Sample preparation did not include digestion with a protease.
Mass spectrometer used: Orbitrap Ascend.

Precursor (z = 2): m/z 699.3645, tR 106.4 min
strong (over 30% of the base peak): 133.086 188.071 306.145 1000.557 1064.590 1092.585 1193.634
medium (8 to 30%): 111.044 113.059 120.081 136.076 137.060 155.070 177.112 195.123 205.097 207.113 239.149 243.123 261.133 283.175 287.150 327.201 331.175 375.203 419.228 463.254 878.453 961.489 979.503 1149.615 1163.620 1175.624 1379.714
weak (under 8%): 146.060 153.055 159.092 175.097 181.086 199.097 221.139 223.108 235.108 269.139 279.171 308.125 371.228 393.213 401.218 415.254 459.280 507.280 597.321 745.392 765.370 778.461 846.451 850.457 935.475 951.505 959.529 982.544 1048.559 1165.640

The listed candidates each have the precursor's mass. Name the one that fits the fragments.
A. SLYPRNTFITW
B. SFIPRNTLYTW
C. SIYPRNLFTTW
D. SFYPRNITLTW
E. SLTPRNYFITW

D fits best. Matched b and y ions per candidate: 7 for A, 7 for B, 5 for C, 12 for D and 7 for E.

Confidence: 0.99
What each peak is: [(120.081, "F immonium"), (136.076, "Y immonium"), (159.092, "W immonium"), (205.097, "y1"), (207.113, "a2"), (235.108, "b2"), (306.145, "y2"), (401.218, "y3-H2O"), (419.228, "y3"), (597.321, "b10++"), (765.370, "b6"), (850.457, "a7"), (878.453, "b7"), (951.505, "a8"), (961.489, "b8-H2O"), (979.503, "b8"), (982.544, "y8-H2O"), (1000.557, "y8"), (1064.590, "a9"), (1092.585, "b9"), (1163.620, "y9"), (1165.640, "a10"), (1175.624, "b10-H2O"), (1193.634, "b10")]